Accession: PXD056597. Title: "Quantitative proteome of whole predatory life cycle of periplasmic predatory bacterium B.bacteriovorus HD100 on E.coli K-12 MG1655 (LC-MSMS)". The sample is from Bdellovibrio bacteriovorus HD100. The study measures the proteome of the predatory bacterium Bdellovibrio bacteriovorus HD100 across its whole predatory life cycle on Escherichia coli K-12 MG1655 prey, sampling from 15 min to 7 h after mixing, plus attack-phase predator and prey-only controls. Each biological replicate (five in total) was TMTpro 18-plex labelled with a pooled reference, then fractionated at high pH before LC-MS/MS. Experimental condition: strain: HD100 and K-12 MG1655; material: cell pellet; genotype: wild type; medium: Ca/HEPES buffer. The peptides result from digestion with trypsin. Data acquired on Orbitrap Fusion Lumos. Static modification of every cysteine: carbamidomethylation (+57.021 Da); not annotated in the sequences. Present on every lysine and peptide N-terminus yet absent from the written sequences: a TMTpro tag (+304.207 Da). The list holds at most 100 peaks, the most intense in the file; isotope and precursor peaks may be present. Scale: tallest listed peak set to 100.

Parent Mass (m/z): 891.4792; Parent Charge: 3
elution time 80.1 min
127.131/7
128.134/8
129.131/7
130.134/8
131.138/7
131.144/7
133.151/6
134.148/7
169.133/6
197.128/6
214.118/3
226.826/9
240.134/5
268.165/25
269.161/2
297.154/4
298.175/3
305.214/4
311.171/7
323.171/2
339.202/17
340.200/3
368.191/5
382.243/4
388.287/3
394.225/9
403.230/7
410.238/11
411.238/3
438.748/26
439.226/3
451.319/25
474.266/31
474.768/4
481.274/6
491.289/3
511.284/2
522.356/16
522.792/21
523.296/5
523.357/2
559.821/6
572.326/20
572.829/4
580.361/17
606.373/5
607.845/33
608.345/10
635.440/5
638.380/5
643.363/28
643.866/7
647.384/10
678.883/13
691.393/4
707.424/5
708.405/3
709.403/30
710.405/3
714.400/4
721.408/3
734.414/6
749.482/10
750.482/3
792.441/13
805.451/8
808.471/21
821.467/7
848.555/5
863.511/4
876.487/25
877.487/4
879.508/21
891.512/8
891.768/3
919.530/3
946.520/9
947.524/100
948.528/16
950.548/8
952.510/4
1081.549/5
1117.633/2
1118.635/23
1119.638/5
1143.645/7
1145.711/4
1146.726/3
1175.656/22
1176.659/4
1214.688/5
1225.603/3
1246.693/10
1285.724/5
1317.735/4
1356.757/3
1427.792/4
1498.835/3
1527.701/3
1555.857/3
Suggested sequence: STLTNMESGMGNPSLVNLAK
Probability: 90%
Modified residues: only the fixed ones
Molecular formula: C101[13C]14H196N26[15N]4O37S2
Calculated mass: 2671.4170 Da
Precursor mass error: -0.5 ppm
Matched intensity: 17%
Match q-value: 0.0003
Protein: Putative DNA-binding protein (Bd2408, Q6MKI2)
Stretches of unproven order: S1-L3, S8-G9, M10-N12, P13-L15
Peak labels: 451.32 y1; 522.36 y2; 749.48 y4; 130.13 reporter ion; 128.13 reporter ion; 129.13 reporter ion; 821.47 b5; 131.14 reporter ion; 131.14 reporter ion; 127.13 reporter ion; 134.15 reporter ion; 133.15 reporter ion; 1081.55 b7; 848.56 y5; 606.37 b3; 635.44 y3; 707.42 b4; 305.21 intact tag; 952.51 b6; 1145.71 y8; 750.48 y4 isotope; 1527.70 b12; 1225.60 b9; 523.36 y2 isotope
Probable co-eluting peptide: WGVSAAAPVAAAAAGPAAAVEEK (3+), giving 580.36 y2; 647.38 b3; 709.40 y3; 734.41 b4; 805.45 b5; 808.47 y4; 876.49 b6; 879.51 y5; 947.52 b7; 950.55 y6; 1118.64 y8; 1143.65 b9; 1175.66 y9; 1214.69 b10; 1246.69 y10; 1285.72 b11; 1317.74 y11; 1356.76 b12; 1427.79 b13; 1498.84 b14; 1555.86 b15